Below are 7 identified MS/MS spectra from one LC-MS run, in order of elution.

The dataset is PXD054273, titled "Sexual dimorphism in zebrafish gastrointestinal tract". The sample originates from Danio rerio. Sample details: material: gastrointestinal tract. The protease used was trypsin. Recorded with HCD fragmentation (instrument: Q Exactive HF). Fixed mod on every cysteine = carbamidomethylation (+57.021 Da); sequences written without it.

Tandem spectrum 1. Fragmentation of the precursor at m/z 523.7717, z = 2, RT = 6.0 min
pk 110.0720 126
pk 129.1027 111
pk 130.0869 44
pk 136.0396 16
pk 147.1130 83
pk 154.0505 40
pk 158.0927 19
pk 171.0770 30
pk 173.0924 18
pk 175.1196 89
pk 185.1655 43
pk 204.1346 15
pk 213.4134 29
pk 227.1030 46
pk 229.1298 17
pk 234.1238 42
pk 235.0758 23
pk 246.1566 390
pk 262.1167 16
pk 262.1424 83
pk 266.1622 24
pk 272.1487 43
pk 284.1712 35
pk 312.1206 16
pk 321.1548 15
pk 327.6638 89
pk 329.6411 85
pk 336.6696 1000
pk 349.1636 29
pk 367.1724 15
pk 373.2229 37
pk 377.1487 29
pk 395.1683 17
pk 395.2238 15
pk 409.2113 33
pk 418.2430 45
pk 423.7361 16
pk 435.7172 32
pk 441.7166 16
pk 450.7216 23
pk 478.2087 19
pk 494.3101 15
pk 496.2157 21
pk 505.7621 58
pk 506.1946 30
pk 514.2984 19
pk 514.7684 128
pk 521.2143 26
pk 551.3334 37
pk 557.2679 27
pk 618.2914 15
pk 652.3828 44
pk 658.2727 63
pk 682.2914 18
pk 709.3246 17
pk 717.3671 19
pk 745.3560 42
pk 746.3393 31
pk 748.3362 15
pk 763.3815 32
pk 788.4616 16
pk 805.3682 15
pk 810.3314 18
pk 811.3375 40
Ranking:
#1 EAGHTGPLHK: 99%
PTMs: none
Observed mass: 1045.529 Da
Identified fragments: 514.7684 is p-H2O 2+; 110.0720 is imm. H; 129.1027 is y1-H2O; 147.1130 is y1; 652.3828 is y6; 130.0869 is y1-NH3; 745.3560 is b8-H2O; 551.3334 is y5; 284.1712 is y2; 763.3815 is b8; 266.1622 is y2-H2O; 450.7216 is b9 2+; 496.2157 is b5; 478.2087 is b5-H2O; 173.0924 is a2; 395.1683 is b4; 423.7361 is y8 2+; 441.7166 is b9-H2O 2+; 367.1724 is a4; 494.3101 is y4; 395.2238 is y7 2+

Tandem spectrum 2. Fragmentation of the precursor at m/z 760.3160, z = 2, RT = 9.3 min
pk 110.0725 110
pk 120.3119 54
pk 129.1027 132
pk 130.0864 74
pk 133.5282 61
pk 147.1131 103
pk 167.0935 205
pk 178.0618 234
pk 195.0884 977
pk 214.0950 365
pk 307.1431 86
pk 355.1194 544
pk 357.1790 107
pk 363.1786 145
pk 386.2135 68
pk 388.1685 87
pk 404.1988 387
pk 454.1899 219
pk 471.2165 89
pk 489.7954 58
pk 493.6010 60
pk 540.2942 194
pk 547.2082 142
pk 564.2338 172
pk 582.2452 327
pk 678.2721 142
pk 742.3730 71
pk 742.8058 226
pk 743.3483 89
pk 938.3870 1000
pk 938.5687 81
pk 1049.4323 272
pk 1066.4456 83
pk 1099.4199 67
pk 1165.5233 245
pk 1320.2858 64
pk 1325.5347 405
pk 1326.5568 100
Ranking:
#1 GHCVQPYNCPCK: 99%
PTMs: only the fixed ones
Observed mass: 1518.617 Da
Identified fragments: 938.3870 is y7; 195.0884 is b2; 355.1194 is b3; 1325.5347 is y10; 404.1988 is y3; 582.2452 is b5; 1049.4323 is y8-NH3; 1165.5233 is y9; 454.1899 is b4; 167.0935 is a2; 564.2338 is y4; 547.2082 is y4-NH3; 678.2721 is y5; 129.1027 is y1-H2O; 110.0725 is imm. H; 147.1131 is y1; 388.1685 is CVQ internal; 307.1431 is y2; 1066.4456 is y8; 130.0864 is y1-NH3; 1099.4199 is b9-NH3

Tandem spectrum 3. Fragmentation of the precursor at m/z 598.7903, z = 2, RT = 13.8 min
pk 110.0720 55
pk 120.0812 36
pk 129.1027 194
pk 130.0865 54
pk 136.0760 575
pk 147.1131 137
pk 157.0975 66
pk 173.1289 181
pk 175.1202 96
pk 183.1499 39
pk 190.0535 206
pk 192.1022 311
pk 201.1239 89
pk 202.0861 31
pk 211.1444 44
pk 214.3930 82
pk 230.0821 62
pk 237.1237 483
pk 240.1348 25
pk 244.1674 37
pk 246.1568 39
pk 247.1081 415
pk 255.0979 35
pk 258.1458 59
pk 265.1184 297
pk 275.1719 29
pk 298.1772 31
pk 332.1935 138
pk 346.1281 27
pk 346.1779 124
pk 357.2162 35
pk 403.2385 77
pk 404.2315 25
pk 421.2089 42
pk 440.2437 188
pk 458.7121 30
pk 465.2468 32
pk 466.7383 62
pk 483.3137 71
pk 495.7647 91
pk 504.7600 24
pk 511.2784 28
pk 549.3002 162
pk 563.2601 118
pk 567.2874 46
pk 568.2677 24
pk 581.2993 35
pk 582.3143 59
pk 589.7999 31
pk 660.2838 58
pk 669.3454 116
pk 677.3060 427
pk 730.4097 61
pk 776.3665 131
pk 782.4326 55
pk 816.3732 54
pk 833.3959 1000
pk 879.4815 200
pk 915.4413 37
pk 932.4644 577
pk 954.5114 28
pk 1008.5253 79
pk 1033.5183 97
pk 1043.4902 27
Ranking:
#1 YTVGVNCAGQK: 99%
PTMs: only the fixed ones
Observed mass: 1195.566 Da
Identified fragments: 833.3959 is y8; 932.4644 is y9; 136.0760 is imm. Y; 237.1237 is a2; 677.3060 is y6; 247.1081 is b2-H2O; 265.1184 is b2; 129.1027 is y1-H2O; 173.1289 is TV-CO internal; 332.1935 is y3; 147.1131 is y1; 776.3665 is y7; 346.1779 is b3-H2O; 563.2601 is y5; 1033.5183 is y10; 201.1239 is TV internal; 157.0975 is VG internal; 466.7383 is y9 2+; 258.1458 is y2-NH3; 660.2838 is y6-NH3; 816.3732 is y8-NH3; 130.0865 is y1-NH3; 421.2089 is b4; 915.4413 is y9-NH3; 357.2162 is TVGV internal; 275.1719 is y2

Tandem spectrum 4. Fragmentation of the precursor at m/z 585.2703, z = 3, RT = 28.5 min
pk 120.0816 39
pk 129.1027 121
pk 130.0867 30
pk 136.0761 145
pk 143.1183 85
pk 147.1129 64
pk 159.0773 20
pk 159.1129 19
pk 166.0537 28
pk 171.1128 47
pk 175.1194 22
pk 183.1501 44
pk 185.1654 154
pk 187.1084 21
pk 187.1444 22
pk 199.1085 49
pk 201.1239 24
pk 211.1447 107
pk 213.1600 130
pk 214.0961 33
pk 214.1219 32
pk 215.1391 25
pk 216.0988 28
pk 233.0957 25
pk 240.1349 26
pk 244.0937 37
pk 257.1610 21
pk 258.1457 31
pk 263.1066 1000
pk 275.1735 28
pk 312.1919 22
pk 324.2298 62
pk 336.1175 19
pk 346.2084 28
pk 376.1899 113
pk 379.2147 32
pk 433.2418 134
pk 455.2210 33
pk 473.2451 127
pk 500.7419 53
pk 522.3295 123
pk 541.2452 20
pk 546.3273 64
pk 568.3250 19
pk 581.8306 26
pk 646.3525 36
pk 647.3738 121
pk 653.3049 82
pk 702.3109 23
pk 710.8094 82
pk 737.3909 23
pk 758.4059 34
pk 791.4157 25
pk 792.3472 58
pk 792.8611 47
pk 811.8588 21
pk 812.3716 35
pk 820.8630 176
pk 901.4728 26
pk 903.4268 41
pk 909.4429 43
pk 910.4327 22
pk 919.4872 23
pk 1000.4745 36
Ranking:
#1 LGYDLQDDRHSCFK: 90%
PTMs: only the fixed ones
Observed mass: 1752.789 Da
Identified fragments: 820.8630 is y13 2+; 136.0761 is imm. Y; 129.1027 is y1-H2O; 143.1183 is a2; 653.3049 is y10 2+; 147.1129 is y1; 792.3472 is y12 2+; 171.1128 is b2; 120.0816 is imm. F; 130.0867 is y1-NH3; 702.3109 is y11-NH3 2+; 811.8588 is y13-H2O 2+; 541.2452 is y4; 336.1175 is GYD internal
Likely also present: VLVGKHDLSVNEEGSQTISAQK, 4+, precursor 585.56. Ions: 213.1600 is b2; 275.1735 is y2; 346.2084 is y3; 433.2418 is y4; 546.3273 is y5; 647.3738 is y6; 919.4872 is y9

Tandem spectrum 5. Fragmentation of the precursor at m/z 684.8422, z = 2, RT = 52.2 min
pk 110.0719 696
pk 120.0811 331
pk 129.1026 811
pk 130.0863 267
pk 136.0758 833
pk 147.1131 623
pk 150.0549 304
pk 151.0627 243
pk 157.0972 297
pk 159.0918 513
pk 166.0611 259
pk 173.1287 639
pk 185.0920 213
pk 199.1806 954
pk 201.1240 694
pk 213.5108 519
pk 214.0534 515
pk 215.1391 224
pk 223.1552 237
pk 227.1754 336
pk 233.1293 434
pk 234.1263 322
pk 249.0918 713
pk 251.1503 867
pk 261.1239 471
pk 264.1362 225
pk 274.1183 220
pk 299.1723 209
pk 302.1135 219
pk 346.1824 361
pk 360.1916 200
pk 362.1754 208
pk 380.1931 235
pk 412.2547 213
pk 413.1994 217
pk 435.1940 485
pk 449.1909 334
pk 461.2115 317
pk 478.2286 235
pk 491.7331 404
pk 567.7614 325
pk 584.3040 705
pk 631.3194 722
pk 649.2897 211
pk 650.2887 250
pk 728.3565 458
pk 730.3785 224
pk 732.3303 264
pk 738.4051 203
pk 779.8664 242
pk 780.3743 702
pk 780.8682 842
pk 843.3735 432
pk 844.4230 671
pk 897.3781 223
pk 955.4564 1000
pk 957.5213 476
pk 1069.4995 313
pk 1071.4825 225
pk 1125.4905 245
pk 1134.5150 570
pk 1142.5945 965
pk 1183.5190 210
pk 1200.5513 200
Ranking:
#1 SLVNPSFDSQFK: 90%
PTMs: none
Observed mass: 1367.670 Da
Identified fragments: 955.4564 is y8; 129.1026 is y1-H2O; 201.1240 is b2; 173.1287 is a2; 147.1131 is y1; 728.3565 is b7-NH3; 120.0811 is imm. F; 1069.4995 is y9; 130.0863 is y1-NH3; 478.2286 is y8 2+

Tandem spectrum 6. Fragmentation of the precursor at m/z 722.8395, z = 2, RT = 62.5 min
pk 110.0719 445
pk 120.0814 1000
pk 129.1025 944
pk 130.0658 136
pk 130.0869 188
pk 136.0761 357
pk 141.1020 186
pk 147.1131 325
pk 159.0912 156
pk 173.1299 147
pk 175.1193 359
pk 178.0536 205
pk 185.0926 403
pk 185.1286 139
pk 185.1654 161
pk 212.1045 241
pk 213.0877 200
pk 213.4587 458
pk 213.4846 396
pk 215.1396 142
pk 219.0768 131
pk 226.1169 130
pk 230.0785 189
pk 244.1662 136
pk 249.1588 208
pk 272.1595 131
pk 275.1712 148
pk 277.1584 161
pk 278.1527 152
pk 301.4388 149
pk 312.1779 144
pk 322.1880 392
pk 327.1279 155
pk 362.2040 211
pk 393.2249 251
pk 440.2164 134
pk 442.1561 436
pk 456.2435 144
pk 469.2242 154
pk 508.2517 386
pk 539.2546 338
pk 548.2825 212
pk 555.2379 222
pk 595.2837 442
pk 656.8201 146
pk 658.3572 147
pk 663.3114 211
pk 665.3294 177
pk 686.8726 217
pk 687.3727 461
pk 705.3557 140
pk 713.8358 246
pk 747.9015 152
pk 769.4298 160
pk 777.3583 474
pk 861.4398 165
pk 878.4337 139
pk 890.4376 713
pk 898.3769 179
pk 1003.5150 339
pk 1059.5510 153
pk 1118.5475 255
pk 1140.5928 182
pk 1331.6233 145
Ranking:
#1 DPNDLLNDWSQK: 99%
PTMs: none
Observed mass: 1443.664 Da
Identified fragments: 129.1025 is y1-H2O; 890.4376 is y7; 777.3583 is y6; 442.1561 is b4; 185.0926 is a2; 1003.5150 is y8; 147.1131 is y1; 1118.5475 is y9; 713.8358 is p-H2O 2+; 555.2379 is b5; 548.2825 is y4; 663.3114 is y5; 362.2040 is y3; 213.0877 is b2; 130.0869 is y1-NH3; 665.3294 is y11 2+; 159.0912 is imm. W; 327.1279 is b3; 275.1712 is y2; 656.8201 is y11-NH3 2+; 456.2435 is NDLL internal; 440.2164 is PNDL internal

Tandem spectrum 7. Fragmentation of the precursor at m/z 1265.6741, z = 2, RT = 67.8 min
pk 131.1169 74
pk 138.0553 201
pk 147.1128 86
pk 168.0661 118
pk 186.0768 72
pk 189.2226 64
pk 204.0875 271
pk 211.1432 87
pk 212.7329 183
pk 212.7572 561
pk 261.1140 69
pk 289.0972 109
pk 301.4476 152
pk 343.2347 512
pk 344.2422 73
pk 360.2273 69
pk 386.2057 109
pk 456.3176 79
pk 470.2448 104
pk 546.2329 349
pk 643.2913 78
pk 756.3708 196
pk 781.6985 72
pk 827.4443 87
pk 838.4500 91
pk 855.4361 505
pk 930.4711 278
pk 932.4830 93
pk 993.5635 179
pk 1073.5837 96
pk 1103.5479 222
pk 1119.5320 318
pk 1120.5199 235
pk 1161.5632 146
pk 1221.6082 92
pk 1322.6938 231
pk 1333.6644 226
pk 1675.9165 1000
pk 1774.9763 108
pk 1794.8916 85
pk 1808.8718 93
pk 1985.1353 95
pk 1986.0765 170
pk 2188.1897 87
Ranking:
#1 SGIQCPIVPQKPYNYVTELPVK: 90%
PTMs: only the fixed ones
Observed mass: 2529.334 Da
Identified fragments: 1675.9165 is y14; 343.2347 is y3; 855.4361 is b8; 546.2329 is b5; 1322.6938 is y11; 756.3708 is b7; 386.2057 is b4; 289.0972 is QC internal; 1774.9763 is y15; 470.2448 is CPIV internal; 1985.1353 is y17; 838.4500 is y14 2+; 827.4443 is a8; 211.1432 is PI internal; 147.1128 is y1; 456.3176 is y4; 643.2913 is b6